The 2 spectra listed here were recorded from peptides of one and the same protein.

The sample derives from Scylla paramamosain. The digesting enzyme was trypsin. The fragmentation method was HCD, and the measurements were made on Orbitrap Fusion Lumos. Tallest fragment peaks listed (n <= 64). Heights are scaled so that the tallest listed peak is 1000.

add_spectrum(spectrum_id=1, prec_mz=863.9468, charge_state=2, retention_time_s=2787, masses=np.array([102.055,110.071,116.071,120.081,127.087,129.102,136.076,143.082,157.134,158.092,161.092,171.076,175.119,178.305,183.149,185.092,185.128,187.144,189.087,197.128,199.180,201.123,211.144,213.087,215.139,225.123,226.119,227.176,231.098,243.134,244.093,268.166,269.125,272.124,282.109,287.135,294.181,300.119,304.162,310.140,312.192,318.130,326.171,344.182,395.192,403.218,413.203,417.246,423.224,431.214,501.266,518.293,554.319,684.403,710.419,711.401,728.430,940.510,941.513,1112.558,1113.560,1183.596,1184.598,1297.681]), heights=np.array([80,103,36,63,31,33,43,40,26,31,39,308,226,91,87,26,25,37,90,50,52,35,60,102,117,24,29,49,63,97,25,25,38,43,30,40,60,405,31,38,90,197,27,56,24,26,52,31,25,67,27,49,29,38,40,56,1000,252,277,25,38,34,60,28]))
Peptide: STELLAGDPDPITLER - confident
What each peak is: 728.430 [y6]; 300.119 [b3-H2O]; 171.076 [b2-H2O]; 941.513 [y8 iso1]; 940.510 [y8]; 175.119 [y1]; 318.130 [b3]; 215.139 [int. IT]; 213.087 [int. DP]; 243.134 [int. EL]; 189.087 [b2]; 312.192 [int. PIT]; 183.149 [int. PI-CO]; 102.055 [E immonium]; 431.214 [b4]; 231.098 [int. TE]; 211.144 [int. PI]; 294.181 [int. PIT-H2O]; 344.182 [int. TEL]; 711.401 [y6-NH3]; 413.203 [b4-H2O]; 199.180 [int. LL-CO]; 197.128 [int. IT-H2O]; 227.176 [int. LL]; 518.293 [y4]; 287.135 [y2-NH3]; 710.419 [y6-H2O]; 161.092 [a2]; 310.140 [int. PDP]; 187.144 [int. IT-CO]; 1183.596 [y11]; 417.246 [y3]; 304.162 [y2]; 158.092 [y1-NH3]; 554.319 [int. PITLE]; 501.266 [y4-NH3]; 326.171 [int. DPI]; 403.218 [a4]; 157.134 [int. LA-CO]; 185.092 [int. DP-CO]; 423.224 [int. PDPI]; 1112.558 [y10]; 185.128 [int. LA]; 244.093 [int. AGD]; 225.123 [int. EL-H2O]

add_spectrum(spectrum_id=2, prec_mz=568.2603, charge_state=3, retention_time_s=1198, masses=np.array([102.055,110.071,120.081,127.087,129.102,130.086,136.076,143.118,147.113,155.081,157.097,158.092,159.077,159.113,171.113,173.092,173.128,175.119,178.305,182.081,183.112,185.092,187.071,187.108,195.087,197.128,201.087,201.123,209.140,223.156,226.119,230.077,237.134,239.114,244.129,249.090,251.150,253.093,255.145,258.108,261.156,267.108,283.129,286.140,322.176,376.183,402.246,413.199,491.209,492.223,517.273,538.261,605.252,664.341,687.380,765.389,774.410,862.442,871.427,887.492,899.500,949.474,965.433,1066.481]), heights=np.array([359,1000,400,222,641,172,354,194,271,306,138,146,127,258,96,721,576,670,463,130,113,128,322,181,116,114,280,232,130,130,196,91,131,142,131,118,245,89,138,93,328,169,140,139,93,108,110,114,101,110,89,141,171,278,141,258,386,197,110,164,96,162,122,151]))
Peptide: AEGLEHTFNVNDDNK - confident
What each peak is: 110.071 [H immonium]; 173.092 [a2]; 129.102 [y1-H2O]; 120.081 [F immonium]; 102.055 [E immonium]; 261.156 [y2]; 201.087 [b2]; 147.113 [y1]; 130.086 [y1-NH3]; 605.252 [y5]; 1066.481 [y9]; 244.129 [y2-NH3]; 965.433 [y8]; 376.183 [y3]; 491.209 [y4]; 258.108 [b3]

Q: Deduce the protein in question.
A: Alpha-2-macroglobulin (a2m, S6DEP8).

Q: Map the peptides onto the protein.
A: STELLAGDPDPITLER (600-615), AEGLEHTFNVNDDNK (1308-1322).

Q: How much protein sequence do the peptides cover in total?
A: Sequence coverage: 31/1495 residues, 2%.